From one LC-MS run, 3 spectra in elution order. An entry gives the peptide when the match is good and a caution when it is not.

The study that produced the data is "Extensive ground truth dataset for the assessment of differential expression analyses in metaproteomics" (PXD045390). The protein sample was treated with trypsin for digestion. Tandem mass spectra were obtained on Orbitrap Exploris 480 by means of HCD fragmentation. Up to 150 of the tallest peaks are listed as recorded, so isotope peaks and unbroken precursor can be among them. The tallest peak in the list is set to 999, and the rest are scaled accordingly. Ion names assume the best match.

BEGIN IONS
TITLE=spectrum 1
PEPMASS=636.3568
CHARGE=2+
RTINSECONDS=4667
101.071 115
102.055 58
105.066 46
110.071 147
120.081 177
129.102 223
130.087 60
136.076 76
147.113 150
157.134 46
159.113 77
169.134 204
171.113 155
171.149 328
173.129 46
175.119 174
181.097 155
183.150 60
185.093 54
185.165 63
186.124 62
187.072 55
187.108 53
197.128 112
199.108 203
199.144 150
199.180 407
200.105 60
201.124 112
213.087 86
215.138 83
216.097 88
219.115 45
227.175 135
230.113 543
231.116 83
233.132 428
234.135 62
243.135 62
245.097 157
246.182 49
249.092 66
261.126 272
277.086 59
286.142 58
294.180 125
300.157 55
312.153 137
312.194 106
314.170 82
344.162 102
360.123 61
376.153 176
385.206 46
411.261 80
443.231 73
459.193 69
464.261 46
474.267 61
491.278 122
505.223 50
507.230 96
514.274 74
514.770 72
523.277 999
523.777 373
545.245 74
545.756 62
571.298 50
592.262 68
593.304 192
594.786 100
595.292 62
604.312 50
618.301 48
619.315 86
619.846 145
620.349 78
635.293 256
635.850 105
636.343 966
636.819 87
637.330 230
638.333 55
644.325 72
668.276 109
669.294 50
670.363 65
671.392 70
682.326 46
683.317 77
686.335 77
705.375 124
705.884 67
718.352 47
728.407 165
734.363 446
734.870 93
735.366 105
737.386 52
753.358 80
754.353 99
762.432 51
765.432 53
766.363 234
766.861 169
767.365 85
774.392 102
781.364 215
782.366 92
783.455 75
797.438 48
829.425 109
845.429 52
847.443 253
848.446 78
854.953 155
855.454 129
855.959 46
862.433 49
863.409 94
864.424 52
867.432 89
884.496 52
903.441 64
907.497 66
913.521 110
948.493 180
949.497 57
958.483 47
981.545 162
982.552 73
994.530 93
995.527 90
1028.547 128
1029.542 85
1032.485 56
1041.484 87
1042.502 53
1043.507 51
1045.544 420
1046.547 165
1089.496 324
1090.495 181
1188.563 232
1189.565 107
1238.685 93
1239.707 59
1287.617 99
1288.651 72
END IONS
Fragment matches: 175.12 y1, 507.23 y4, 734.36 y6, 847.44 y7, 948.49 y8, 1045.54 y9, 523.28 y9²⁺, 227.18 b2, 571.30 y5-CH4SO, 670.36 y6-CH4SO, 884.50 y8-CH4SO, 981.55 y9-CH4SO, 491.28 y9-CH4SO²⁺, 514.27 y9-H2O²⁺, 199.18 a2, 294.18 internal-LPT-H2O, 312.19 internal-LPT, 411.26 internal-PTLV, 101.07 imm. Q, 523.78 y9²⁺ 13C, 735.37 y6 13C, 848.45 y7 13C, 949.50 y8 13C, 982.55 y9-CH4SO 13C, 1046.55 y9 13C
Match: LLPTLVQQM(+15.99)GR - 0.90
Probable co-eluting peptide: M(+15.99)LDPM(+15.99)VVGEEHYEVAR, charge 3, m/z 636.29; its peaks: 261.13 b2, 376.15 b3, 474.27 y4, 637.33 y5, 774.39 y6, 1089.50 y9, 1188.56 y10

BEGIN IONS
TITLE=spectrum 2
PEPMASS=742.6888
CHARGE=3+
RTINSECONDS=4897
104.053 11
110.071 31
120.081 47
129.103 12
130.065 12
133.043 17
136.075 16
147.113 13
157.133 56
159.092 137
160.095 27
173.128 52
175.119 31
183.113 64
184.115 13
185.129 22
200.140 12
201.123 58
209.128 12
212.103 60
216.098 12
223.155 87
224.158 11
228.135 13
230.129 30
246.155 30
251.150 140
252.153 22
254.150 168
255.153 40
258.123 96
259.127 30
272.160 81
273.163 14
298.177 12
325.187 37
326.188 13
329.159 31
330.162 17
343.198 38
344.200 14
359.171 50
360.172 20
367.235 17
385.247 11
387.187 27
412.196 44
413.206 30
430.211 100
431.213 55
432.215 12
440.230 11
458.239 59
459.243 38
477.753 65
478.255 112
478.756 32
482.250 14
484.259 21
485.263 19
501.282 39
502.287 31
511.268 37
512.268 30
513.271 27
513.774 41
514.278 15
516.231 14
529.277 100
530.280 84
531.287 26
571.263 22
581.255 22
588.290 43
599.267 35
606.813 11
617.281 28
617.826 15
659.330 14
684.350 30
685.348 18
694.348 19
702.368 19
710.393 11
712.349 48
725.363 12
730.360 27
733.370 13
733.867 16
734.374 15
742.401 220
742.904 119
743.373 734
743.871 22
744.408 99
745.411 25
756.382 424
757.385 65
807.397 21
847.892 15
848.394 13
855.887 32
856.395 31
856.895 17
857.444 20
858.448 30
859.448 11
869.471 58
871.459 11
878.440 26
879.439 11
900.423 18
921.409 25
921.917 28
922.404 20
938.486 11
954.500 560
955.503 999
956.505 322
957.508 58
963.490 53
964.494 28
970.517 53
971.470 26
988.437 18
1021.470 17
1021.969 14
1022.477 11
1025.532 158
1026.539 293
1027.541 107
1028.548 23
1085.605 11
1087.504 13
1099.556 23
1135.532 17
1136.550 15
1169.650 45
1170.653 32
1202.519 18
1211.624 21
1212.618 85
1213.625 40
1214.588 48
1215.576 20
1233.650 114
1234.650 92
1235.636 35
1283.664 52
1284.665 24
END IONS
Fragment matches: 175.12 y1, 246.16 y2, 963.49 y8, 482.25 y8²⁺, 1135.53 y10, 855.89 y17²⁺, 921.41 y18²⁺, 1021.47 y20²⁺, 185.13 b2, 272.16 b3, 385.25 b4, 254.15 b3-H2O, 367.24 b4-H2O, 157.13 a2, 104.05 imm. M, 120.08 imm. F, 255.15 b3-H2O 13C, 273.16 b3 13C, 856.40 y17²⁺ 13C, 856.90 y17²⁺ 13C2, 921.92 y18²⁺ 13C, 964.49 y8 13C, 1021.97 y20²⁺ 13C, 1022.48 y20²⁺ 13C2
Match: AISLMGGGTGM(+15.99)VGDPSFKEEAR - 0.55 or AISLM(+15.99)GGGTGMVGDPSFKEEAR - 0.30
Probable co-eluting peptide: VTAWAPNPSEAIAR, charge 2, m/z 741.89; its peaks: 201.12 b2, 458.24 b4, 529.28 b5, 857.44 y8, 954.50 y9, 1025.53 y10, 1211.62 y11

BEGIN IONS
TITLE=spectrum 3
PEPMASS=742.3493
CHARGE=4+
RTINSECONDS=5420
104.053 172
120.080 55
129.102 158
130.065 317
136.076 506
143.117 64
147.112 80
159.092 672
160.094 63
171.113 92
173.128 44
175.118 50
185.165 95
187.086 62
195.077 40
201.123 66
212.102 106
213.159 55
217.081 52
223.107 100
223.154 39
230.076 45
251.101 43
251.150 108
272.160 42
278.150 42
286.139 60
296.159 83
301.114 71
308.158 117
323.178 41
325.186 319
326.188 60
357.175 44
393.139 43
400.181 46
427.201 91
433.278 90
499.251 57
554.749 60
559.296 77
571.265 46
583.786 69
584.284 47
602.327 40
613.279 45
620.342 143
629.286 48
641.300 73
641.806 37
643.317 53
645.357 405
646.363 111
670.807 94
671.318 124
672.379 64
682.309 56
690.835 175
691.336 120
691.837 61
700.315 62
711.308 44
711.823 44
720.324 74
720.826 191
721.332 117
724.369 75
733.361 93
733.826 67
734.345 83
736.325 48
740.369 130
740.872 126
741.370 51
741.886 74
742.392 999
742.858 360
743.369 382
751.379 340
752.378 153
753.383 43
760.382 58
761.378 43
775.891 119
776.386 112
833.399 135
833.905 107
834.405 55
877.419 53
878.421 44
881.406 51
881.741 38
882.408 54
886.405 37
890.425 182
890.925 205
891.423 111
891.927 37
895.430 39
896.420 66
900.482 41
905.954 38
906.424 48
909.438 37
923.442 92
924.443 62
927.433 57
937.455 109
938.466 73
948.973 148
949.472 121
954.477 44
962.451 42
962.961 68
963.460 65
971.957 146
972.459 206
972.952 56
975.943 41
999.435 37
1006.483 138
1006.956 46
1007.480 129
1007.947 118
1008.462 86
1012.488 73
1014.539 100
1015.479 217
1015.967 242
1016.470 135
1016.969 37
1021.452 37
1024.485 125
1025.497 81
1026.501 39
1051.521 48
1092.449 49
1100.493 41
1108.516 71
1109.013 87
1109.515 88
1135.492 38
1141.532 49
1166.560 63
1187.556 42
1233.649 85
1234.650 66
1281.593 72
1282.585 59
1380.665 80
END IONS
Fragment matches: 147.11 y1, 433.28 y4, 645.36 y6, 323.18 y6²⁺, 760.38 y7, 923.44 y8, 1166.56 y10, 583.79 y10²⁺, 1281.59 y11, 641.30 y11²⁺, 1380.67 y12, 690.84 y12²⁺, 740.37 y13²⁺, 775.89 y14²⁺, 833.40 y15²⁺, 890.43 y16²⁺, 971.96 y17²⁺, 1015.48 y18²⁺, 1108.52 y19²⁺, 881.41 y23³⁺, 212.10 b2, 325.19 b3, 620.34 b6, 751.38 b7, 937.46 b8, 1024.49 b9, 1187.56 b10, 129.10 y1-H2O, 906.42 y8-NH3, 962.96 y17-H2O²⁺, 1006.96 y18-NH3²⁺, 195.08 b2-NH3, 308.16 b3-NH3, 602.33 b6-H2O, 733.36 b7-H2O, 734.35 b7-NH3, 1006.48 b9-H2O, 223.11 internal-SY-CO, 230.08 internal-ND, 251.10 internal-SY, 278.15 internal-PPT-H2O, 296.16 internal-PPT, 301.11 internal-NDA, 393.14 internal-YND, 400.18 internal-NDAV, 427.20 internal-PPTM, 499.25 internal-PDASK, 613.28 internal-PPTMW, 700.32 internal-PPTMWS, 104.05 imm. M, 136.08 imm. Y, 159.09 imm. W, 160.09 imm. W 13C, 326.19 b3 13C, 584.28 y10²⁺ 13C, 641.81 y11²⁺ 13C, 646.36 y6 13C, 691.34 y12²⁺ 13C, 691.84 y12²⁺ 13C2, 740.87 y13²⁺ 13C, 741.37 y13²⁺ 13C2, 752.38 b7 13C, 753.38 b7 13C2, 761.38 y7 13C, 776.39 y14²⁺ 13C, 833.91 y15²⁺ 13C, 834.41 y15²⁺ 13C2, 881.74 y23³⁺ 13C, 890.93 y16²⁺ 13C, 891.42 y16²⁺ 13C2, 891.93 y16²⁺ 13C3, 924.44 y8 13C, 938.47 b8 13C, 963.46 y17-H2O²⁺ 13C, 972.46 y17²⁺ 13C, 972.95 y17²⁺ 13C2, 1007.48 b9-H2O 13C, 1025.50 b9 13C, 1026.50 b9 13C2, 1109.01 y19²⁺ 13C, 1109.52 y19²⁺ 13C2, 1282.59 y11 13C
Match: NPIPPTMWSYNDAVVDDKYDPDASKK - 0.95
Probable co-eluting peptide: VADALNDIIAANQR, charge 2, m/z 742.40; its peaks: 171.11 b2, 175.12 y1, 286.14 b3, 357.18 b4, 559.30 y5, 672.38 y6, 900.48 y8